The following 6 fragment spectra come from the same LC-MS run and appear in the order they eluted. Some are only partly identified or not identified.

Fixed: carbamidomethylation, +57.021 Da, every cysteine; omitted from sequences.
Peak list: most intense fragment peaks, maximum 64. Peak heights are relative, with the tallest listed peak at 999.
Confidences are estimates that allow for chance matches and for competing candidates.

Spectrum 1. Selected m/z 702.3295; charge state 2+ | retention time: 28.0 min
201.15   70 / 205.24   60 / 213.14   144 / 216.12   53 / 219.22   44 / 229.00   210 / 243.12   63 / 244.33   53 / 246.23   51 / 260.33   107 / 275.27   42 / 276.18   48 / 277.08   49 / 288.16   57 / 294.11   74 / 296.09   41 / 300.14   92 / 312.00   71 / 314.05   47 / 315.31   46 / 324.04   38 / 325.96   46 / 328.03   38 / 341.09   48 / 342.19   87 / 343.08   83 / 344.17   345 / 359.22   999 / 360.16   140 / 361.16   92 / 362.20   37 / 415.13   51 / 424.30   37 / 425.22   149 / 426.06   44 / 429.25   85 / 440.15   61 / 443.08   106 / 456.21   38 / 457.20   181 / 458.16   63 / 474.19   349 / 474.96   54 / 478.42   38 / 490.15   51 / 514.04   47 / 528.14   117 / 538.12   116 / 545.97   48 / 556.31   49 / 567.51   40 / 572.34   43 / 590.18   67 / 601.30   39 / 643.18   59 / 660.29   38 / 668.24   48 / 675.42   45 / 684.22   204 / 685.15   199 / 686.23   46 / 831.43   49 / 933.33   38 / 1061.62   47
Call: GFEDNK(but)EGYFK
Chance of being right: 40%
Lower-ranked matches: none
Fragment annotation:
294.11 y2
457.20 y3
643.18 y5
205.24 b2
474.19 b8 2+
276.18 y2-H2O
277.08 y2-NH3
440.15 y3-NH3
458.16 y3 isotope

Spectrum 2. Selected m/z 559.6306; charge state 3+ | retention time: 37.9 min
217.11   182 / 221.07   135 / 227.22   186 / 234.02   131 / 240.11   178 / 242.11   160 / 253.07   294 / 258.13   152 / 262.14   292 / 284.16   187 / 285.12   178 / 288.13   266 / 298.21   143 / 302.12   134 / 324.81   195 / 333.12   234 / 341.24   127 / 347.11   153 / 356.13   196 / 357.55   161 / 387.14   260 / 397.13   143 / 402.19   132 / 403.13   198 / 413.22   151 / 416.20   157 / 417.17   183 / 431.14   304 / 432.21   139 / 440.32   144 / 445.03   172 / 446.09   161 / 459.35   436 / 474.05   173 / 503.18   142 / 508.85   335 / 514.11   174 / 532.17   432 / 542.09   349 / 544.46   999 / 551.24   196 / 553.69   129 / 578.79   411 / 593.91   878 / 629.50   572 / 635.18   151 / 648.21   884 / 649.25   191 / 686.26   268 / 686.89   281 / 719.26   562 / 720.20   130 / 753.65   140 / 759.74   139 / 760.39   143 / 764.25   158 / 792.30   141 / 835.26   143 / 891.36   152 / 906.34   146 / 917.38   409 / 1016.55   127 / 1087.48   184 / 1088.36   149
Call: GTFNAVAVK(but)APGFGDR
Chance of being right: 80%
Lower-ranked matches: none
Fragment annotation:
347.11 y3
551.24 y5
648.21 y6
324.81 y6 2+
719.26 y7
917.38 y8
459.35 y8 2+
1016.55 y9
508.85 y9 2+
1087.48 y10
544.46 y10 2+
593.91 y11 2+
629.50 y12 2+
686.26 y13 2+
759.74 y14 2+
760.39 b8
288.13 b3-H2O
402.19 b4-H2O
403.13 b4-NH3
474.05 b5-NH3
553.69 parent-H2O 3+
649.25 y6 isotope
720.20 y7 isotope
1088.36 y10 isotope

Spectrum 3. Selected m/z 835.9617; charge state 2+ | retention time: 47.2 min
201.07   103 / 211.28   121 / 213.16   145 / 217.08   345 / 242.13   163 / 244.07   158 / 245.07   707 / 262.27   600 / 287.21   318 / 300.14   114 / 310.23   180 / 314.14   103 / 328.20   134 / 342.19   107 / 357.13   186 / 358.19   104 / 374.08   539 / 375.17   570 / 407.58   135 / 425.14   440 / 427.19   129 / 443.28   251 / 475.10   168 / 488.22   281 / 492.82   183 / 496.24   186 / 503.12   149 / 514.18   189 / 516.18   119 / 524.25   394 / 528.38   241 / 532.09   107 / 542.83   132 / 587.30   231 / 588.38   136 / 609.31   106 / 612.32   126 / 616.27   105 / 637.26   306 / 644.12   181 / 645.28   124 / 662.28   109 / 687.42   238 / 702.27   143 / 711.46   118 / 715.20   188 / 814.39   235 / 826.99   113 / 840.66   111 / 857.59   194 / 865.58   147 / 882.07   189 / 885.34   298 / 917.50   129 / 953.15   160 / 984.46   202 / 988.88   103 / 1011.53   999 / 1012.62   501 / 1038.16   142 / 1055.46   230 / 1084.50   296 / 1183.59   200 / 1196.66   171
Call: unassigned

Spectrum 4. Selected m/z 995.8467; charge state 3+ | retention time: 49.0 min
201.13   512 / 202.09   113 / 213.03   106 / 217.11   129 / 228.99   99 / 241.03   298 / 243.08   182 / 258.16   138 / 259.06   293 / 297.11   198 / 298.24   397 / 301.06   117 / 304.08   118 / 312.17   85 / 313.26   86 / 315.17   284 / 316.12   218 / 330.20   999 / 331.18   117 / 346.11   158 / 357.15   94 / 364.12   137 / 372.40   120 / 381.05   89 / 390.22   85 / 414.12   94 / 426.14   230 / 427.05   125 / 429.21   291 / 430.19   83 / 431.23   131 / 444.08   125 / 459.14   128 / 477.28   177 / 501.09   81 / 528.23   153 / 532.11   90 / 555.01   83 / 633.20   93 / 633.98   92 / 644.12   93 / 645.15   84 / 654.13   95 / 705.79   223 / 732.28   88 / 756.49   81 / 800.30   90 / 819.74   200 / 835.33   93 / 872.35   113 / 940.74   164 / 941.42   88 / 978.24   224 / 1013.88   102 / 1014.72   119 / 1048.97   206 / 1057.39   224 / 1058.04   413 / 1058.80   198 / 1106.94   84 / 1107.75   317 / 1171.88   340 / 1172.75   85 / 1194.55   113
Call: SLEEGQEVSFEIVEGNRGPQASNVVK(but)L
Chance of being right: 55%
Lower-ranked matches: none
Fragment annotation:
429.21 y3
528.23 y4
800.30 y7
819.74 y15 2+
940.74 y17 2+
1013.88 y18 2+
1058.04 y19 2+
1106.94 y20 2+
1171.88 y21 2+
201.13 b2
459.14 b4
644.12 b6
872.35 b8
941.42 b9-H2O
312.17 b3-H2O or y2-H2O
330.20 y2 or b3
705.79 y13 2+ or y19 3+
430.19 y3 isotope

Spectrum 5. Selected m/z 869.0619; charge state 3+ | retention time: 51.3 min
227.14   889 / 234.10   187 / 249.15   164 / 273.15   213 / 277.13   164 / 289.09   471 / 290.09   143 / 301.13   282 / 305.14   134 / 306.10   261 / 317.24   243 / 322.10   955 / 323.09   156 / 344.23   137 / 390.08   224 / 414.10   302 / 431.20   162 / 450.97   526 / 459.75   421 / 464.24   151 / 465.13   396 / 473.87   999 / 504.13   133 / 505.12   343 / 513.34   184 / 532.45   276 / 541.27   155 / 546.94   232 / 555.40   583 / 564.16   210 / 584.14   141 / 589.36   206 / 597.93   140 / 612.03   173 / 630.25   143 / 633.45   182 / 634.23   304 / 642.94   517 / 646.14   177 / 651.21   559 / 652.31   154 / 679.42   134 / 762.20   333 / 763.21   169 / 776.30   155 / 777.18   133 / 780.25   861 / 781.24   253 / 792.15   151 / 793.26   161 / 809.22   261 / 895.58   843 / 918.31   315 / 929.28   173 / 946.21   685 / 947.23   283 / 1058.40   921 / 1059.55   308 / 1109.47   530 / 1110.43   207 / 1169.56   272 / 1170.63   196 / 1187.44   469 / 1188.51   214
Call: WFN(-nh3)TNYHYIVPEYDESIEFR
Chance of being right: 45%
Lower-ranked matches: WFNTN(-nh3)YHYIVPEYDESIEFR (prob. 25%)
Positional isomers that this scan does not fully resolve.
Fragment annotation, taking the likeliest candidate:
322.10 y2
450.97 y3
564.16 y4
651.21 y5
780.25 y6
895.58 y7
1058.40 y8
1187.44 y9
642.94 y10 2+
431.20 b3
646.14 b5
809.22 b6
946.21 b7
473.87 b7 2+
1109.47 b8
555.40 b8 2+
612.03 b9 2+
305.14 y2-NH3
792.15 b6-NH3
929.28 b7-NH3
306.10 a2
504.13 a4
652.31 y5 isotope
781.24 y6 isotope
947.23 b7 isotope
1059.55 y8 isotope
1110.43 b8 isotope
1188.51 y9 isotope

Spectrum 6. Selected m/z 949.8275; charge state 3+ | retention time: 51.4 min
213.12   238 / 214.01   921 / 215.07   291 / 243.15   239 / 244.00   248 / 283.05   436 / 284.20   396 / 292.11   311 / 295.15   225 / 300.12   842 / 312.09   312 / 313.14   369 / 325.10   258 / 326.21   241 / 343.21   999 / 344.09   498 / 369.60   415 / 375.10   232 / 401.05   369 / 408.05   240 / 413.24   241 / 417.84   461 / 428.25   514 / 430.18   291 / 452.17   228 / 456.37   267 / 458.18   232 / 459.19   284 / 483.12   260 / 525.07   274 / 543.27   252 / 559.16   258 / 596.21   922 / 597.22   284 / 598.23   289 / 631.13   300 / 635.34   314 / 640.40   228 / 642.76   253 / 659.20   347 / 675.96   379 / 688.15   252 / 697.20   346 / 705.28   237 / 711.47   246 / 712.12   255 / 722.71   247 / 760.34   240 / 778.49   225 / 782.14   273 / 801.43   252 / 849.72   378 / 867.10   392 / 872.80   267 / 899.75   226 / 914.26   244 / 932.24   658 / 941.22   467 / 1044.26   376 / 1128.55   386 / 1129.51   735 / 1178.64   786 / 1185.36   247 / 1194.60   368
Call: GNQYQGITEIGIEHLDLALAN(deam)HAQIK
Chance of being right: 80%
Lower-ranked matches: none
Fragment annotation:
459.19 y4
596.21 y5
711.47 y6
782.14 y7
1194.60 y11
722.71 y13 2+
872.80 y16 2+
1044.26 y19 2+
1129.51 y21 2+
300.12 b3
243.15 y2-NH3
778.49 y14-H2O 2+
597.22 y5 isotope

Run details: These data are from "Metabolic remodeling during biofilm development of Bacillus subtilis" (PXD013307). Sample organism: Bacillus subtilis subsp. subtilis NCIB 3610 = ATCC 6051 = DSM 10. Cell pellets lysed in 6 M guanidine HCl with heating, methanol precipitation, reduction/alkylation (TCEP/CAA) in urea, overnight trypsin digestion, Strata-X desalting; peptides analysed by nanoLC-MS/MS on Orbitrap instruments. The sample: strain: NCIB 3610; material: pellicle biofilm cells; time: 28 h. The digesting enzyme was trypsin. The spectra were recorded with HCD fragmentation. Fragments were measured at unit resolution, so match them within 0.5 m/z.